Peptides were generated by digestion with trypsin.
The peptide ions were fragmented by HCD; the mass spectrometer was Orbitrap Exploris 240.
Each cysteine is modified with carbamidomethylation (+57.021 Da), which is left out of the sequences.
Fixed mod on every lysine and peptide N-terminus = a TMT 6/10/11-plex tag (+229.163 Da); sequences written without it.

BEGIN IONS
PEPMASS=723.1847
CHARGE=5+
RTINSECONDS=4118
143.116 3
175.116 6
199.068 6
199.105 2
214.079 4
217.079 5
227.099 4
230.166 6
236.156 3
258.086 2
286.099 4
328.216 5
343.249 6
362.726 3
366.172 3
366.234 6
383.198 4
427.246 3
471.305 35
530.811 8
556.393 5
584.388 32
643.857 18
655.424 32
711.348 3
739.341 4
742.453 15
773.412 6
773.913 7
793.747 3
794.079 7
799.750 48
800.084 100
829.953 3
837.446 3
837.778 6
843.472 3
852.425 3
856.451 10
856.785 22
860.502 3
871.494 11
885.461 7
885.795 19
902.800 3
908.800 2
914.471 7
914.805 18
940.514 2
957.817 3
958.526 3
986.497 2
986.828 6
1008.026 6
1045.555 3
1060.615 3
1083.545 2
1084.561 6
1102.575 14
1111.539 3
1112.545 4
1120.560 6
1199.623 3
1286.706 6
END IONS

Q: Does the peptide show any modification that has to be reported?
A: Negative.

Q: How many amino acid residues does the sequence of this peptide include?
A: Its length is 29 residues.

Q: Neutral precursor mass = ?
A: The expression (m/z − 1.00728) × 5 evaluates to 3610.887 Da.

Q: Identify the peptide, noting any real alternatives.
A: IQIASESSGIPERPCVLTGTPESIEQAKR [99%]

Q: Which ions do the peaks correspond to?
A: y1 175.116, y4++ 366.234, y5 860.502, y7 1060.615, y7++ 530.811, y9 1286.706, y9++ 643.857, y12++ 773.412, y13++ 829.953, y16++ 1008.026, y19+++ 799.750, y20+++ 837.446, y21+++ 856.451, y22+++ 885.461, y23+++ 914.471, y25+++ 986.497, b1 343.249, b2 471.305, b3 584.388, b4 655.424, b5 742.453, b6 871.494, b7 958.526, b8 1045.555, b9 1102.575, b18++ 1084.561, y5-NH3 843.472, b7-H2O 940.514, a3 556.393, internal-SE-H2O 199.068, internal-TP 199.105, internal-SE 217.079, internal-PE 227.099, internal-PC 258.086, internal-PER 383.198, internal-PERPCV 739.341, whole tag 230.166, y12++ iso1 773.913, y19+++ iso1 800.084, y20+++ iso1 837.778, y21+++ iso1 856.785, y22+++ iso1 885.795, y23+++ iso1 914.805, y25+++ iso1 986.828

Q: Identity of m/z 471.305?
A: m/z 471.305: b2, the first 2 residues (IQ), charge 1+.

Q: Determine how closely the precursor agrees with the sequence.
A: m/z calculated: 723.1952. Resulting error: -14.5 ppm.

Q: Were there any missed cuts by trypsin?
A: Yes, 1; the enzyme did not cut after K28.

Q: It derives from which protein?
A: Far upstream element (FUSE) binding protein 3 (Fubp3, Q3TIX6), residues 111 to 139.